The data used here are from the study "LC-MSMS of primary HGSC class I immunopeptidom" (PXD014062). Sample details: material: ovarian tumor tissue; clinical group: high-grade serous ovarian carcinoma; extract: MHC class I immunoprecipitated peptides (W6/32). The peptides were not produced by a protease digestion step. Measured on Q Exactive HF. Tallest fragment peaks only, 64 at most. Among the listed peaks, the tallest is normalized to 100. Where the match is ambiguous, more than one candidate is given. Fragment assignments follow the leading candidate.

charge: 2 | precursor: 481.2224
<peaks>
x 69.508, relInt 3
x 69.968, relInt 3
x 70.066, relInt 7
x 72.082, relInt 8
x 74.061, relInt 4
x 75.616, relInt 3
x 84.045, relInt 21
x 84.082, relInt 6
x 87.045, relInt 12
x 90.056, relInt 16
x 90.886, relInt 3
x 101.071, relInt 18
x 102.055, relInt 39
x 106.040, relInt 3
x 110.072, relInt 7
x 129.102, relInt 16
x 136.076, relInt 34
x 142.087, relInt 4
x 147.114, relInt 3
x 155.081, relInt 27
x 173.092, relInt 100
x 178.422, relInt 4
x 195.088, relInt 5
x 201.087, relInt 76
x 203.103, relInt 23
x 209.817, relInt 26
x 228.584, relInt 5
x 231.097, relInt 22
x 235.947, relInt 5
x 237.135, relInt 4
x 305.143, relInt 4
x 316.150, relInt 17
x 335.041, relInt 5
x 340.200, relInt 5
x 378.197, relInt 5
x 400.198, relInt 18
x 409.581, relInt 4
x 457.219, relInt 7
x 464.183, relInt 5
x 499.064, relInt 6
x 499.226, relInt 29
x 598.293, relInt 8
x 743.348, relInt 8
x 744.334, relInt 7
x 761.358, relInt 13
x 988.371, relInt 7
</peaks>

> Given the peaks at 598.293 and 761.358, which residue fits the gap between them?
The step is 163.065; tyrosine (Y) has residue mass 163.063 and matches it.

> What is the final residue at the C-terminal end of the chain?
Alanine (A).

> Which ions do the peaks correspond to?
* 90.056 = y1+
* 305.143 = y3+
* 499.226 = y5+
* 598.293 = y6+
* 761.358 = y7+
* 201.087 = b2+
* 744.334 = b7+
* 743.348 = y7-H2O+
* 173.092 = a2+
* 195.088 = internal HG
* 237.135 = internal VH
* 400.198 = internal YVH
* 457.219 = internal YVHG
* 72.082 = V immonium
* 84.045 = E-H2O immonium
* 101.071 = Q immonium
* 102.055 = E immonium
* 110.072 = H immonium
* 136.076 = Y immonium

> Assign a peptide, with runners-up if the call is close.
AEYVHGSQA
Certainty: 0.99

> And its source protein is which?
Tripartite motif-containing protein 44 (TRIM44, Q96DX7), residues 58 to 66.